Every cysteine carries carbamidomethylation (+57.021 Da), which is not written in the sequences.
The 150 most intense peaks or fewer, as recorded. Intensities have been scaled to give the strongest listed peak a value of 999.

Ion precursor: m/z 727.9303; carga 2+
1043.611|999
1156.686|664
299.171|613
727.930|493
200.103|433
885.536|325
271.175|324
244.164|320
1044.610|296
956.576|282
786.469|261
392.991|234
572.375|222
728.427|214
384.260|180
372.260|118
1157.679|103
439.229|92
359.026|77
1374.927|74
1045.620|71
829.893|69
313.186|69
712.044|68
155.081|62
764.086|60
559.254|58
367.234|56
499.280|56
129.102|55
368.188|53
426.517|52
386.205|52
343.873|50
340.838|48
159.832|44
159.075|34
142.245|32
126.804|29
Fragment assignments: y2+ at 244.164, y3+ at 372.260, y5+ at 572.375, y7+ at 786.469, y8+ at 885.536, y9+ at 956.576, y10+ at 1043.611, y11+ at 1156.686, b3+ at 200.103, b4+ at 299.171, y1-H2O+ at 129.102, a4+ at 271.175, precursor++ at 727.930, internal SA at 159.075, precursor++ 13C at 728.427, y10+ 13C at 1044.610, y10+ 13C2 at 1045.620
Interpretation: AGAVISAVVDSIKPK 0.99
PTMs: none
Elemental formula: C65H115N17O20
Mass error: -3.0 ppm
Share of listed intensity explained: 78%
Backbone bonds with an ion: 9 of 14
Protein match: Phospholipase A and acyltransferase 5 (PLAAT5, Q96KN8)
Taxon: Homo sapiens
Stretches of unproven order: A1-A3, V9-D10, S11-I12, P14-K15

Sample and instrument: Sample origin: Homo sapiens. Fragmentation type: HCD.